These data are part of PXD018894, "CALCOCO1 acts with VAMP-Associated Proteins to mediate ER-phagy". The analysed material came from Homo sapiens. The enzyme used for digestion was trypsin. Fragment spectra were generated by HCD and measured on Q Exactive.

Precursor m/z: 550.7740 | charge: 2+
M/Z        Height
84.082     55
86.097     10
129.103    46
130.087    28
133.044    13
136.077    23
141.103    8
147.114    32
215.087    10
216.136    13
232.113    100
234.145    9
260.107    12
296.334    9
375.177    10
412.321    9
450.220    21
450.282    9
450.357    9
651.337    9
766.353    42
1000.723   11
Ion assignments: y1 +K (147.114), y2 +S (234.145), y4 +DT (450.220), b2 +RW[Dioxidation] (375.177), b5 +IYD (766.353), y1-H2O (129.103), y1-NH3 (130.087), y2-H2O (216.136), K-NH3 immonium (84.082), L/I immonium (86.097), Y immonium (136.077)
Peptide: RW[Dioxidation]IYDTSK
Match confidence: 0.85
Alternatives: none
Modified residues: dioxidation on W2 | Calculated mass: 1099.5298 Da | Precursor mass error: +3.3 ppm | Bonds covered: 5 of 7 | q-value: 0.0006 | Precursor neutral mass: 1099.533 Da | Stretches of unproven order: R1-W2, I3-Y4